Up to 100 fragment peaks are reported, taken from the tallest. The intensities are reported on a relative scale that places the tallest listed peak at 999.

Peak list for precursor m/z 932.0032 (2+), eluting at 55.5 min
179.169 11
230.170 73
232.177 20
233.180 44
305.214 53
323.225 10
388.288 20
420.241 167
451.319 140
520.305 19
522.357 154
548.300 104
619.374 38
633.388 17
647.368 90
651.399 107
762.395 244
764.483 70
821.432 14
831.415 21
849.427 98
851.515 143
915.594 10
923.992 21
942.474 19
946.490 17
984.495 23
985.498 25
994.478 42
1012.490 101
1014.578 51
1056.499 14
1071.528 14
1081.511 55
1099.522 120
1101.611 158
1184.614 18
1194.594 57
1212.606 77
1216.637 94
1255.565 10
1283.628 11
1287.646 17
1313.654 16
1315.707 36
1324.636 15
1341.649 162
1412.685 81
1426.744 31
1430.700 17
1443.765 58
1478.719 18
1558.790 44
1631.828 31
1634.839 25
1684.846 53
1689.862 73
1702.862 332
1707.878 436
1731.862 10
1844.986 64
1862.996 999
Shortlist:
1) (tmtpro)-DQVDSYSLEAK(tmtpro) (very high, 99%)
Theoretical neutral mass: 1861.9919 Da
Precursor mass error: -0.0 ppm
Share of listed intensity explained: 72%
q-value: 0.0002
Observed mass: 1861.992 Da
Identified fragments: 1862.996 [prec], 762.395 [b4], 420.241 [b1], 1341.649 [b9], 1101.611 [y7], 522.357 [y2], 851.515 [y5], 451.319 [y1], 1099.522 [b7], 651.399 [y3], 548.300 [b2], 1012.490 [b6], 849.427 [b5], 1216.637 [y8], 647.368 [b3], 1412.685 [b10], 1212.606 [b8], 764.483 [y4], 1443.765 [y10], 1194.594 [b8-18], 1081.511 [b7-18], 305.214 [intact tag], 1014.578 [y6], 994.478 [b6-18], 619.374 [a3], 1315.707 [y9], 1426.744 [y10-17], 985.498 [a6 M+1], 984.495 [a6], 831.415 [b5-18], 520.305 [a2], 1184.614 [a8], 633.388 [y3-18], 1313.654 [a9], 1071.528 [a7], 821.432 [a5]

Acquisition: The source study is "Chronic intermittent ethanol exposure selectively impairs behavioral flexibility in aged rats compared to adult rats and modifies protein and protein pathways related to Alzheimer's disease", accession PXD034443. The sample comes from Rattus norvegicus. The protease here was trypsin. Instrument used: Q Exactive HF.